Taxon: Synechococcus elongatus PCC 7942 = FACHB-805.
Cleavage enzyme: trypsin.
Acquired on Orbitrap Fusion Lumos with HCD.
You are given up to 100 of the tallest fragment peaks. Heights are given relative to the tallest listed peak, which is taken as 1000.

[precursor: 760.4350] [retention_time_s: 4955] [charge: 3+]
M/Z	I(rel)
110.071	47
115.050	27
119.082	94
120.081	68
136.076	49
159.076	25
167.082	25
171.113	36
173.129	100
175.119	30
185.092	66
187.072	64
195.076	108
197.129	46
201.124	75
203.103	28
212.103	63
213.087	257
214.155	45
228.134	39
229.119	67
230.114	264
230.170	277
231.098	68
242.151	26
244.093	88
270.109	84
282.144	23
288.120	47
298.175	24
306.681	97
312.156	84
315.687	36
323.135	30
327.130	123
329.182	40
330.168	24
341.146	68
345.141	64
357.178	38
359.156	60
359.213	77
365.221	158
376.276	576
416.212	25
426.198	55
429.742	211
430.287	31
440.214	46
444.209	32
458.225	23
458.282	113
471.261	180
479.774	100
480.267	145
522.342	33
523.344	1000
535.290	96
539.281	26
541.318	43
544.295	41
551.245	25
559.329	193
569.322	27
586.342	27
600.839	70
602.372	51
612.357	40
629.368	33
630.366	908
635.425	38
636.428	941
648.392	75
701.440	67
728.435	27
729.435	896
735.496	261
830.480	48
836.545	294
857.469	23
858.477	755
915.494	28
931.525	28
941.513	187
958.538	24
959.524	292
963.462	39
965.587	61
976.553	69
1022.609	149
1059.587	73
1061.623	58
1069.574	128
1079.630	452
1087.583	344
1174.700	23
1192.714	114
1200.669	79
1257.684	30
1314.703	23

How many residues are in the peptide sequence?
17 amino acid residues.

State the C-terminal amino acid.
Lysine [K].

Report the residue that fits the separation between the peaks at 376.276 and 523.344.
A residue mass of 147.068, that of phenylalanine (F), matches the observed gap of 147.068.

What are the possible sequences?
(+229.16)-EVTAVETQIGGETVLFK(+229.16) - very strong

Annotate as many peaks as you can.
115.050 (int GG) | 120.081 (imm(F)) | 159.076 (int GE-CO) | 171.113 (int AV) | 173.129 (int VT-CO) | 187.072 (int GE) | 201.124 (int VT) | 203.103 (int ET-CO) | 212.103 (int TQ-H2O) | 213.087 (int ET-H2O) | 214.155 (int QI-CO) | 228.134 (int IGG) | 229.119 (int VE) | 230.114 (int TQ) | 230.170 (cleaved tag) | 231.098 (int ET) | 242.151 (int QI) | 244.093 (int GGE) | 270.109 (int GET-H2O) | 288.120 (int GET) | 312.156 (int VET-H2O) | 330.168 (int VET) | 341.146 (int ETQ-H2O) | 345.141 (int GGET) | 357.178 (int IGGE) | 359.156 (int ETQ) | 359.213 (b1) | 376.276 (y1) | 430.287 (a2) | 458.225 (int VETQ) | 458.282 (b2) | 523.344 (y2) | 541.318 (b3-H2O) | 559.329 (b3) | 602.372 (a4) | 612.357 (b4-H2O) | 630.366 (b4) | 636.428 (y3) | 701.440 (a5) | 729.435 (b5) | 735.496 (y4) | 830.480 (a6) | 836.545 (y5) | 858.477 (b6) | 931.525 (a7) | 941.513 (b7-H2O) | 959.524 (b7) | 965.587 (y6) | 1022.609 (y7) | 1059.587 (a8) | 1061.623 (y8-H2O) | 1069.574 (b8-H2O) | 1079.630 (y8) | 1087.583 (b8) | 1174.700 (y9-H2O) | 1192.714 (y9) | 1200.669 (b9) | 1257.684 (b10) | 1314.703 (b11)